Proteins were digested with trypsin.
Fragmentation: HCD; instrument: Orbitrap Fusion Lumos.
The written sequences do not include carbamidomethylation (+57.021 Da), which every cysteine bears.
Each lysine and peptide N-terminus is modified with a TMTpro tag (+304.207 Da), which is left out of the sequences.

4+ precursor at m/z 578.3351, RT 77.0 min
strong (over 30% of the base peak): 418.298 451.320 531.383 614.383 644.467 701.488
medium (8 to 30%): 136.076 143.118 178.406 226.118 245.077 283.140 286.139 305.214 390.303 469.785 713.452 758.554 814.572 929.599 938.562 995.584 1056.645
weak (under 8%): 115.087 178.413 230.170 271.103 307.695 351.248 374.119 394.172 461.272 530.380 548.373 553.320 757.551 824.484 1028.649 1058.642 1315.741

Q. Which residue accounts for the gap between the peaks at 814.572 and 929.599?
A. Observed difference: 115.027. Matching residue: aspartate (D). Residue mass: 115.027.

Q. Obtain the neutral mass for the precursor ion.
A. With 1.00728 as the proton mass, (m/z − 1.00728) × 4 = 2309.311 Da.

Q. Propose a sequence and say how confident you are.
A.
* ILIGIDEEQGPQVYK (prob. 0.99)

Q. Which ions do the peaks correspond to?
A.
| m/z | ion |
|---|---|
| 451.320 | y1 |
| 614.383 | y2 |
| 307.695 | y2 2+ |
| 713.452 | y3 |
| 938.562 | y5 |
| 469.785 | y5 2+ |
| 995.584 | y6 |
| 418.298 | b1 |
| 531.383 | b2 |
| 644.467 | b3 |
| 701.488 | b4 |
| 814.572 | b5 |
| 929.599 | b6 |
| 1058.642 | b7 |
| 1315.741 | b9 |
| 824.484 | y4-NH3 |
| 461.272 | y5-NH3 2+ |
| 390.303 | a1 |
| 226.118 | internal PQ |
| 245.077 | internal DE |
| 283.140 | internal QGP |
| 286.139 | internal GID |
| 374.119 | internal DEE |
| 136.076 | imm. Y |
| 305.214 | tag ion |

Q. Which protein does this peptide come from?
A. Proteasome subunit alpha type-6 (PSMA6, P60900), residues 139 to 153.

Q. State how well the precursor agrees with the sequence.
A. Calc. m/z 578.3355, error -0.6 ppm.

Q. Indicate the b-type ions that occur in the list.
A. b1, b2, b3, b4, b5, b6, b7 and b9.

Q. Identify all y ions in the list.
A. y1, y2, y3, y5 and y6.